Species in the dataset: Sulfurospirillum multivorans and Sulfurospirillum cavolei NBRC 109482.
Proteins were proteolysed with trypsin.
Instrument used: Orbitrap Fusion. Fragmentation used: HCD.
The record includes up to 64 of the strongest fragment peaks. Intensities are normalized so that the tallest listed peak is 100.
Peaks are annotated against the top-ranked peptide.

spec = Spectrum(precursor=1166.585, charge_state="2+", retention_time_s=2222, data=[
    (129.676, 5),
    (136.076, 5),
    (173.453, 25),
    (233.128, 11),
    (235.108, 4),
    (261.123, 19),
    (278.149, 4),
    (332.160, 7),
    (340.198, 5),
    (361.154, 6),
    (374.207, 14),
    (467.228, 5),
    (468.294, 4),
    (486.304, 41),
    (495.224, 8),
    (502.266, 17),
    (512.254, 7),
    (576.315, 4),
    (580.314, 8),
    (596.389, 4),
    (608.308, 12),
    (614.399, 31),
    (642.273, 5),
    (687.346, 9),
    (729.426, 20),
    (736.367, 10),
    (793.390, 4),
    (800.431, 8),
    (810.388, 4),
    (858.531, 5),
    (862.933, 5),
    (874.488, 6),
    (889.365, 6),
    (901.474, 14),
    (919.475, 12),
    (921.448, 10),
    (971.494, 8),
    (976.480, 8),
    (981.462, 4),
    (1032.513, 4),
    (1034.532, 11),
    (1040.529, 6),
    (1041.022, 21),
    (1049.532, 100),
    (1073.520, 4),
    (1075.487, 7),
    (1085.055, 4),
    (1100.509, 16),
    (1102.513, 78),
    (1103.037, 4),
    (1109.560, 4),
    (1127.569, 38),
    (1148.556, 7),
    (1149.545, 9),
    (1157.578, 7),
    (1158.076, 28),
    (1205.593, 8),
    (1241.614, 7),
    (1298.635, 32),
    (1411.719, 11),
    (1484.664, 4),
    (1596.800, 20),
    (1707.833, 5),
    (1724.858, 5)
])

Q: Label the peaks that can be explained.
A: 486.304 = y4, 614.399 = y5 +K, 729.426 = y6 +D, 901.474 = y8 +GD, 1127.569 = y10 +PE, 1241.614 = y11 +N, 1298.635 = y12 +G, 1411.719 = y13 +I, 1596.800 = y15 +GQ, 1724.858 = y16 +Q, 862.933 = y16^2, 919.475 = y17^2 +L, 1049.532 = y19^2 +PY, 1085.055 = y20^2 +A, 235.108 = b2 +YA, 332.160 = b3 +P, 495.224 = b4 +Y, 608.308 = b5 +L, 736.367 = b6 +Q, 793.390 = b7 +G, 921.448 = b8 +Q, 1034.532 = b9 +I, 1205.593 = b11 +GN, 468.294 = y4-18, 1109.560 = y10-18, 1707.833 = y16-17, 1040.529 = y19-18^2, 1041.022 = y19-17^2, 467.228 = a4, 580.314 = a5, 1157.578 = p-18^2, 1158.076 = p-17^2, 233.128 = internal PY-28, 261.123 = internal PY, 340.198 = internal KPN, 374.207 = internal PYL, 502.266 = internal PYLQ, 642.273 = internal PEGDDK, 687.346 = internal PYLQGQ, 136.076 = Y immonium

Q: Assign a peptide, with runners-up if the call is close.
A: YAPYLQGQIGNPEGDDKPNKK
Conf.: 0.99